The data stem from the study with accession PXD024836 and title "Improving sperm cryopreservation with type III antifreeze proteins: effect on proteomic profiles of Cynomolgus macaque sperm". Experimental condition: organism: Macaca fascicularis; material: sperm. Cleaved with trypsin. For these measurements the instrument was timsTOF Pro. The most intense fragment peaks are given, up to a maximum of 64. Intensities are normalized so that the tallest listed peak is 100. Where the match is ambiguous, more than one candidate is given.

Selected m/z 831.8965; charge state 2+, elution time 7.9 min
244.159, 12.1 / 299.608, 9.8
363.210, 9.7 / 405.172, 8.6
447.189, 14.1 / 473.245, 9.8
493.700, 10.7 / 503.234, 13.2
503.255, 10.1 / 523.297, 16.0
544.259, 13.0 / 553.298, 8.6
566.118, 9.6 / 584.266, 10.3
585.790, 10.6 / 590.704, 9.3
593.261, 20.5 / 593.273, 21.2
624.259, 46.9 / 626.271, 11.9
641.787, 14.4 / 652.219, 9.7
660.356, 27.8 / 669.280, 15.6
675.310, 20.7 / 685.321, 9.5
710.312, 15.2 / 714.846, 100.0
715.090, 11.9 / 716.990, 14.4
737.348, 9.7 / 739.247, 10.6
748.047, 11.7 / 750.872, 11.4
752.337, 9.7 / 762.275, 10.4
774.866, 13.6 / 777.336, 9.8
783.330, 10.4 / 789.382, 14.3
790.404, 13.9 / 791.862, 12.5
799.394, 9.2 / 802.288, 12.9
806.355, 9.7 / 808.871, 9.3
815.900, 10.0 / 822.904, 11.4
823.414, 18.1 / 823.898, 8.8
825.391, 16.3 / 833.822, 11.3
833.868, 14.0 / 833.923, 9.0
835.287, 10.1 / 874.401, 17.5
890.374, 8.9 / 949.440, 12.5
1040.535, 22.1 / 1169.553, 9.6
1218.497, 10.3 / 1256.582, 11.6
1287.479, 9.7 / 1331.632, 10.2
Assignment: YAPYELHEHHAAPK
Confidence: firm
Mods: none; Chemical formula: C77H107N21O21; Theoretical neutral mass: 1661.7950 Da; Error: -10.0 ppm; Bonds covered: 8 of 13; Specificity: one end was not made by the enzyme; Stretches of unproven order: Y1-A2, Y4-E5, H10-A12, P13-K14
Annotated peaks:
y2: 244.159
y5: 523.297
y6: 660.356
y7: 789.382
y11: 1331.632
y12(2+): 714.846
b5: 624.259
b6: 737.348
b7: 874.401
b12(2+): 710.312
prec-H2O(2+): 822.904
prec-H2O(2+) M+1: 823.414